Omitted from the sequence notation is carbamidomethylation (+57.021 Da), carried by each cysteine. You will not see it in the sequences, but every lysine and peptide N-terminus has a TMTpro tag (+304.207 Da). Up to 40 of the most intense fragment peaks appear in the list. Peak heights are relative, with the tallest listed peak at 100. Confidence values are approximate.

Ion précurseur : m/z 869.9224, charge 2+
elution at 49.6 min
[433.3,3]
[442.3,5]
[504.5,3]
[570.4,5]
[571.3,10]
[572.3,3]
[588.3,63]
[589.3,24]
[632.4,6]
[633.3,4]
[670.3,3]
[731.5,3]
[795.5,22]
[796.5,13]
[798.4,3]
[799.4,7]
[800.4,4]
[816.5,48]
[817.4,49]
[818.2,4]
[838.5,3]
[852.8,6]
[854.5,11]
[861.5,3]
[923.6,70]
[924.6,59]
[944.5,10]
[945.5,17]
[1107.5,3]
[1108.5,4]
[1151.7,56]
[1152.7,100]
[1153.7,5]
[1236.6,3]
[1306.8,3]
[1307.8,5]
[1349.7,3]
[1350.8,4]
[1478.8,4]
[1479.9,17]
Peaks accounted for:
433.3 → b1
504.5 → b2
570.4 → y5-H2O
571.3 → y5-NH3
572.3 → y5-NH3 iso1
588.3 → y5
589.3 → y5 iso1
632.4 → b3
795.5 → b4
796.5 → b4 iso1
798.4 → y7-H2O
799.4 → y7-NH3
800.4 → y7-NH3 iso1
816.5 → y7
923.6 → b5
944.5 → y8
1107.5 → y9
1151.7 → b7
1306.8 → y11
1349.7 → b9
1478.8 → b10
Candidate peptides:
  QAQYQPMPTENQ: 99%
Elemental formula: C68[13C]7H116N18[15N]2O25S; Precursor error: -0.8 ppm; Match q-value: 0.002; From protein: ATP synthase subunit alpha (atpA, A0A5P2ANE4); Precursor neutral mass: 1737.830 Da; Termini: one end was not made by the enzyme; Residues the ladder does not order: P6-M7, P8-T9, N11-Q12

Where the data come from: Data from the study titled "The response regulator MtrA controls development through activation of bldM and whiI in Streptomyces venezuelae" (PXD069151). Origin (species): Streptomyces venezuelae. Sample conditions: strain: NRRL B-65442; material: mycelium from agar colonies; time: 5 days; mixed channels: wild type and mtrA deletion, each on MYM agar and R2YE agar; genome: NZ_CP018074.1. The digesting enzyme was trypsin. Run on Orbitrap Eclipse, fragmented with CID. Fragment m/z values are accurate only to about 0.5.